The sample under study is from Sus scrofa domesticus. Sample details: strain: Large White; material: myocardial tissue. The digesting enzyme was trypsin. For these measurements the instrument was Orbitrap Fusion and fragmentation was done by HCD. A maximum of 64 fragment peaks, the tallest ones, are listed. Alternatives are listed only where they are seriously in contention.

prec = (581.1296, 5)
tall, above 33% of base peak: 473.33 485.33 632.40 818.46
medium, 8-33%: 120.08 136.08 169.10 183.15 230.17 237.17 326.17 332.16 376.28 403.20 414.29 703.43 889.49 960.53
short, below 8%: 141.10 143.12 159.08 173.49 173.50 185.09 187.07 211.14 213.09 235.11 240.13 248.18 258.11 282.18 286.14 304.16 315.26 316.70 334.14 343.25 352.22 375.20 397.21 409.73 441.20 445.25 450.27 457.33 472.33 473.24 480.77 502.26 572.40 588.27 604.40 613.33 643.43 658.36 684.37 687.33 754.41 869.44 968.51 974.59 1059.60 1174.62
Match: (tmt)-IAAFADAAVDPIDFPIAPAYAVPK(tmt) - high
Modifications: a TMT 6/10/11-plex tag on the N-terminus and a TMT 6/10/11-plex tag on K24
Matched intensity: 88%
Backbone bonds with an ion: 15 of 23
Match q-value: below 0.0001
Organism: Sus scrofa
Identified fragments: 120.08: immonium F, 136.08: immonium Y, 141.10: int AP-CO, 159.08: int AD-CO, 169.10: int AP, 183.15: int PI-CO, 185.09: int DP-CO, 187.07: int AD, 211.14: int PI, 213.09: int DP, 230.17: whole tag, 235.11: int AY, 237.17: y_2++, 240.13: int APA, 258.11: int ADA, 282.18: int PIA, 286.14: int AVD, 315.26: a_1, 326.17: int DPI, 332.16: int PAY, 334.14: int FAD, 343.25: b_1, 376.28: y_1, 403.20: int APAY, 414.29: b_2, 441.20: int DPID, 450.27: int PIAPA, 457.33: a_3, 473.24: int PIDF, 473.33: y_2, 485.33: b_3, 502.26: int PAYAV, 572.40: y_3, 604.40: a_4, 613.33: int PIAPAY, 632.40: b_4, 643.43: y_4, 703.43: b_5, 818.46: b_6, 889.49: b_7, 960.53: b_8, 974.59: y_7, 1059.60: b_9, 1174.62: b_10